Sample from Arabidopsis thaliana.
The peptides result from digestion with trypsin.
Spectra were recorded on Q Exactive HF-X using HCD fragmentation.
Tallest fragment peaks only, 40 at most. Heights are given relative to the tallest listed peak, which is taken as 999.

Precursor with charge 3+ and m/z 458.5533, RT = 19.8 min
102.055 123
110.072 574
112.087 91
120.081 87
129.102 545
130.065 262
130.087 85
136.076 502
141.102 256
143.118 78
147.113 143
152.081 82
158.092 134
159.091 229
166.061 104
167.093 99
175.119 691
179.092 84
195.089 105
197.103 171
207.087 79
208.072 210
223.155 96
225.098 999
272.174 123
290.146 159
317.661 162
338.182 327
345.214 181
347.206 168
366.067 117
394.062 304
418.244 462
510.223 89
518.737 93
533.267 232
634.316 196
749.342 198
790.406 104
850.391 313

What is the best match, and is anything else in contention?
SHIWTDTDKDR [very high, 99%]

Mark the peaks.
y_1 at 175.12, y_2 at 290.15, y_3 at 418.24, y_4 at 533.27, y_5 at 634.32, y_5(2+) at 317.66, y_6 at 749.34, y_7 at 850.39, y_8(2+) at 518.74, b_2 at 225.10, b_3 at 338.18, y_1-NH3 at 158.09, y_8-NH3(2+) at 510.22, b_2-H2O at 207.09, a_2 at 197.10, immonium H at 110.07, immonium R-NH3 at 112.09, immonium W at 159.09

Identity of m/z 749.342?
The peak at m/z 749.342 comes from y_6, that is, the last 6 residues (DTDKDR), charge 1+.

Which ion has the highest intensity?
The identity of the m/z 225.098 peak is b_2: the first 2 residues (SH), charge 1+.

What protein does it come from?
Glutamate--cysteine ligase, chloroplastic (GSH1, P46309), residues 301 to 311 (not unique: other genes encoding it, 3).